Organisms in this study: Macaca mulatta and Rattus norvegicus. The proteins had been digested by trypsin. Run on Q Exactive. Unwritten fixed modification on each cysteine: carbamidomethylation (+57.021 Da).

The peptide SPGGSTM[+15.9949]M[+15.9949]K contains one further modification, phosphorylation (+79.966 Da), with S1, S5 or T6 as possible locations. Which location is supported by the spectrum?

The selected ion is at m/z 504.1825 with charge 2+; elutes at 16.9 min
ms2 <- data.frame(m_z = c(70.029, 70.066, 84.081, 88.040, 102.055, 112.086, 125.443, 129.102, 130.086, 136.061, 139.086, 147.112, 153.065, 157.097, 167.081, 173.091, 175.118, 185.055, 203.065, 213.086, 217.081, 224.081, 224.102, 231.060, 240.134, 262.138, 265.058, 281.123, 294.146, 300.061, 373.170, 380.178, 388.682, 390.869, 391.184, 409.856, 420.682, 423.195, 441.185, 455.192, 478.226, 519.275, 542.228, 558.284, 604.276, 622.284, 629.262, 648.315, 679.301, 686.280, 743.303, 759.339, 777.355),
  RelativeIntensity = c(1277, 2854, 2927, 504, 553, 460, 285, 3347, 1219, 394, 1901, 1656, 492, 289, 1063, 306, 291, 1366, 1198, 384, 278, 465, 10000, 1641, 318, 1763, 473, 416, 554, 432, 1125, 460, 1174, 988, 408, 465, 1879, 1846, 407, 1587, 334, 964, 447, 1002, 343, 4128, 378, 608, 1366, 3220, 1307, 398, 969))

y8 2+ at 420.682, y6 at 686.280 and y7 at 743.303 can be matched with the modification on S1, but not with it on S5. The ions y8 2+ at 420.682, y6 at 686.280 and y7 at 743.303 fit S1 and not T6. The site is S1: S[+79.9663]PGGSTM[+15.9949]M[+15.9949]K.

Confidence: confident
Ion assignments:
| m/z | ion |
|---|---|
| 224.102 | b3-H3PO4 |
| 622.284 | y6-CH4SO |
| 129.102 | y1-H2O |
| 686.280 | y6 |
| 84.081 | imm. K-NH3 |
| 70.066 | imm. P |
| 420.682 | y8 2+ |
| 147.112 | y1 |
| 455.192 | precursor-H3PO4 2+ |
| 679.301 | y7-CH4SO |
| 743.303 | y7 |
| 130.086 | y1-NH3 |
| 388.682 | y8-CH4SO 2+ |
| 167.081 | b2-H3PO4 |
| 294.146 | y2 |
| 265.058 | b2 |
| 542.228 | y4 |
| 281.123 | b4-H3PO4 |
| 441.185 | y3 |
| 629.262 | y5 |